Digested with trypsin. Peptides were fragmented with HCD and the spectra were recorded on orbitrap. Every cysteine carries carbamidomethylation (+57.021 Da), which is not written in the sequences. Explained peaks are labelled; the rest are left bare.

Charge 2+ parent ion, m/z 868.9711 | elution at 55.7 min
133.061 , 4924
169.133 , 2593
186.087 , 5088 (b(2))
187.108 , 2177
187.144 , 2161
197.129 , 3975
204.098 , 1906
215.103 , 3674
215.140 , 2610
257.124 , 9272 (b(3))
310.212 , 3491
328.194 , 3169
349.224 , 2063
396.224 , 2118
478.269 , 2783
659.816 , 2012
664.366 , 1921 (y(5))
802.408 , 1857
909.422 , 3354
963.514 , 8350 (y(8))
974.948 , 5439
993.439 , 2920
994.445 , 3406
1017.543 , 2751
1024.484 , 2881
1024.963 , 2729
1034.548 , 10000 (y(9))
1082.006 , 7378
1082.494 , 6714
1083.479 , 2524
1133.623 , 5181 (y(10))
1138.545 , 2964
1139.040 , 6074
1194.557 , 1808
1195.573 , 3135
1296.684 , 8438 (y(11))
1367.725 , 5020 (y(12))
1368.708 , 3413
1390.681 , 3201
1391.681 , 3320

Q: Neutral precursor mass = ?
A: Neutral mass = 2 × (m/z − 1.00728) = 1735.928 Da.

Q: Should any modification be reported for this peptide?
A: No reportable modification.

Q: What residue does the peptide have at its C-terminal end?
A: Lysine, K.

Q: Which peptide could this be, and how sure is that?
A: GQALAYVAGEIEQFIK
Posterior probability: 90%

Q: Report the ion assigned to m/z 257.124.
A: m/z 257.124: b(3), the first 3 residues (GQA), charge 1+.

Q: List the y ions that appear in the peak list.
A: y5, y8, y9, y10, y11 and y12.